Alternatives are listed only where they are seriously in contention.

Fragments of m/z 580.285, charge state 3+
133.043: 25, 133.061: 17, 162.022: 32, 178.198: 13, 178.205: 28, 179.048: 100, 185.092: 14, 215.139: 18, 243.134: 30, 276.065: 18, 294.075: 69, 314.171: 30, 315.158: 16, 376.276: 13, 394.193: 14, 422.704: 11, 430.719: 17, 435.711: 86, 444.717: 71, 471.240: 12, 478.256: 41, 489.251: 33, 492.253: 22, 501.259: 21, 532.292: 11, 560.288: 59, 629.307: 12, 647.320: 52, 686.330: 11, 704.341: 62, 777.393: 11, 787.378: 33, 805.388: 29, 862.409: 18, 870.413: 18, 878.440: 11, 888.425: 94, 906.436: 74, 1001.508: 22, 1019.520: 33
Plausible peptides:
1. (tmt)-DGSASGTTLLEALDC(cam) (almost certain, 99%)
PTMs: a TMT 6/10/11-plex tag on the N-terminus and carbamidomethylation on C15
Chemical formula: C68[13C]4H120N17[15N]O29S
Intensity explained: 65%
Specificity: one end was not made by the enzyme
Peaks accounted for: imm C(cam) 133.043 | y1 179.048 | internal TL 215.139 | internal LE 243.134 | y2-18 276.065 | y2 294.075 | internal LEA 314.171 | b3-18 471.240 | b3 489.251 | a4 532.292 | b4 560.288 | b5-18 629.307 | b5 647.320 | b6-18 686.330 | b6 704.341 | a7 777.393 | b7-18 787.378 | b7 805.388 | a8 878.440 | b8-18 888.425 | b8 906.436 | b9-18 1001.508 | b9 1019.520

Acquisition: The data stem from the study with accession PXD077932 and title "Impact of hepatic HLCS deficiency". Sample source (organism): Mus musculus. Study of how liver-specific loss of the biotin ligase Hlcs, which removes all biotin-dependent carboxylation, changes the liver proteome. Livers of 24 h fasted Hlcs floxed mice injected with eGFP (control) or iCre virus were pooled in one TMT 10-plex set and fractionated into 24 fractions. Cleaved with trypsin. The spectra come from Orbitrap Fusion Lumos, and fragmentation was by HCD.